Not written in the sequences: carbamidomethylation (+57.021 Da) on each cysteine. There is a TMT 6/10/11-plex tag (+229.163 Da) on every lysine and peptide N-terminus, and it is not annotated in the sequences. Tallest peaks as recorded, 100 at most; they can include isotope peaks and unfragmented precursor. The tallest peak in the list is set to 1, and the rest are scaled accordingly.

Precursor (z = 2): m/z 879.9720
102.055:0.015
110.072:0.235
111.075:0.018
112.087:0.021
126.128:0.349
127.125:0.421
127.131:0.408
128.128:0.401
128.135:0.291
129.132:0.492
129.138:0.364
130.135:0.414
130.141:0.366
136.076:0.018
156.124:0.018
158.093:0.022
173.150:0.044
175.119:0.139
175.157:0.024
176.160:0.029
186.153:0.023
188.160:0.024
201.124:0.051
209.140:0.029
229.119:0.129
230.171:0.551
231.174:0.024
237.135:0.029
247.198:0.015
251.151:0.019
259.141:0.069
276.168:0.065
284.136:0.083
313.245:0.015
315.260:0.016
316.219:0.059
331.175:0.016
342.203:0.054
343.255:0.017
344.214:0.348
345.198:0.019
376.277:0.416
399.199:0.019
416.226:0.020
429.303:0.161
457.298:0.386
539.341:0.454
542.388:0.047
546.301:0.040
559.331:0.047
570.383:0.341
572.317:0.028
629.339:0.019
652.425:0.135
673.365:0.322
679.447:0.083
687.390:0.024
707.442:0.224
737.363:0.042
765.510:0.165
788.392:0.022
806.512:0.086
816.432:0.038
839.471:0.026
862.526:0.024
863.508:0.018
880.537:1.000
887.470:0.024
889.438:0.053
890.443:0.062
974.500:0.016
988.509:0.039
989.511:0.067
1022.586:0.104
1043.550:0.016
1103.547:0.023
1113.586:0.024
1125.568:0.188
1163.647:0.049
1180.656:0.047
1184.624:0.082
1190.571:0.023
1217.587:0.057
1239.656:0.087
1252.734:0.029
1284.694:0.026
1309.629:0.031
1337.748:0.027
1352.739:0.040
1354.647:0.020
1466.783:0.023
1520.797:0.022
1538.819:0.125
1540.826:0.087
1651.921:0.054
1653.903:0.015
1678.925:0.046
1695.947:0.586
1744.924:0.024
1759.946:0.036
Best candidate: NLLHVTDTGVGM[Oxidation]TR (prob. 0.99)
Formula: C71[13C]4H128N21[15N]O24S
Calculated mass: 1757.9297 Da
Matched intensity: 60%
Cleavages seen: 9 of 13
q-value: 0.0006
Order taken from the database: T6-D7, T8-G9, V10-M12
Annotated peaks:
m/z 110.072: Imm-H
m/z 111.075: Imm-H 13C
m/z 112.087: Imm-R-NH3
m/z 126.128: reporter
m/z 127.125: reporter
m/z 127.131: reporter
m/z 128.128: reporter
m/z 128.135: reporter
m/z 129.132: reporter
m/z 129.138: reporter
m/z 130.135: reporter
m/z 130.141: reporter
m/z 158.093: y1-NH3
m/z 175.119: y1
m/z 230.171: intact tag
m/z 231.174: intact tag 13C
m/z 259.141: y2-NH3
m/z 276.168: y2
m/z 316.219: a1
m/z 344.214: b1
m/z 416.226: y4-CH4SO
m/z 429.303: a2
m/z 457.298: b2
m/z 542.388: a3
m/z 570.383: b3
m/z 572.317: y6-CH4SO
m/z 673.365: y7-CH4SO
m/z 679.447: a4
m/z 707.442: b4
m/z 737.363: y7
m/z 788.392: y8-CH4SO
m/z 806.512: b5
m/z 889.438: y9-CH4SO
m/z 988.509: y10-CH4SO
m/z 1022.586: b7
m/z 1125.568: y11-CH4SO
m/z 1180.656: b9

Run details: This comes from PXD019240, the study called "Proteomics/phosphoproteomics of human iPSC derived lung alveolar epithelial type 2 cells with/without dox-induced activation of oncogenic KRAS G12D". Taxon: Homo sapiens. Digest: trypsin. The mass spectrometer used for acquisition was Q Exactive HF-X. Peaks come from MaxQuant's processed lists, in which most multiply charged fragments are given as 1+.